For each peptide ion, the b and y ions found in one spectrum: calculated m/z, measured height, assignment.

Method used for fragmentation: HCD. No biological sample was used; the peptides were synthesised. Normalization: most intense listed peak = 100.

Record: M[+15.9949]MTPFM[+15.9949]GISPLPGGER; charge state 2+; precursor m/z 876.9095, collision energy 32
```text
* 175.119 -> 18 [y1]
* 279.083 -> 70 [b2]
* 304.162 -> 3 [y2]
* 361.183 -> 3 [y3]
* 380.131 -> 39 [b3]
* 418.204 -> 8 [y4]
* 515.257 -> 95 [y5]
* 628.341 -> 5 [y6]
* 687.348 -> 24 [y13^2]
* 725.394 -> 67 [y7]
* 737.872 -> 9 [y14^2]
* 812.426 -> 100 [y8]
* 925.510 -> 13 [y9]
* 941.393 -> 3 [b8]
* 982.532 -> 75 [y10]
* 1129.567 -> 18 [y11]
* 1276.635 -> 5 [y12]
* 1373.688 -> 36 [y13]
* 1474.736 -> 5 [y14]
```

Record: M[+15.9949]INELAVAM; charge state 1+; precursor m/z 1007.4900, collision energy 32
```text
* 221.095 -> 3 [y2]
* 261.127 -> 44 [b2]
* 320.164 -> 2 [y3]
* 375.170 -> 47 [b3]
* 504.212 -> 100 [b4]
* 617.296 -> 26 [b5]
* 688.333 -> 25 [b6]
* 787.402 -> 6 [b7]
* 858.439 -> 2 [b8]
```

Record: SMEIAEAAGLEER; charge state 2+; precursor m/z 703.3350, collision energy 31
```text
* 175.119 -> 10 [y1]
* 219.080 -> 46 [b2]
* 304.162 -> 11 [y2]
* 348.122 -> 69 [b3]
* 433.204 -> 21 [y3]
* 461.206 -> 15 [b4]
* 532.244 -> 4 [b5]
* 546.288 -> 3 [y4]
* 603.310 -> 28 [y5]
* 661.286 -> 3 [b6]
* 674.347 -> 31 [y6]
* 732.323 -> 3 [b7]
* 745.384 -> 40 [y7]
* 874.427 -> 44 [y8]
* 945.464 -> 100 [y9]
* 1058.548 -> 26 [y10]
* 1187.590 -> 41 [y11]
```

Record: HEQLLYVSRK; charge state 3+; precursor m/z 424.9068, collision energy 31
```text
* 147.113 -> 2 [y1]
* 245.161 -> 6 [y4^2]
* 254.629 -> 1 [b4^2]
* 267.109 -> 20 [b2]
* 303.214 -> 2 [y2]
* 326.692 -> 10 [y5^2]
* 383.235 -> 1 [y6^2]
* 390.246 -> 43 [y3]
* 395.167 -> 56 [b3]
* 489.314 -> 67 [y4]
* 508.251 -> 94 [b4]
* 621.336 -> 32 [b5]
* 652.378 -> 100 [y5]
* 765.462 -> 10 [y6]
* 784.399 -> 6 [b6]
* 878.546 -> 1 [y7]
```

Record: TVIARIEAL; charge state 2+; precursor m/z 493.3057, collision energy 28
```text
* 132.102 -> 9 [y1]
* 201.123 -> 29 [b2]
* 203.139 -> 6 [y2]
* 314.207 -> 2 [b3]
* 393.248 -> 3 [y7^2]
* 541.346 -> 2 [b5]
* 601.367 -> 4 [y5]
* 672.404 -> 24 [y6]
* 783.472 -> 9 [b7]
* 785.488 -> 100 [y7]
* 854.509 -> 8 [b8]
* 884.556 -> 2 [y8]
```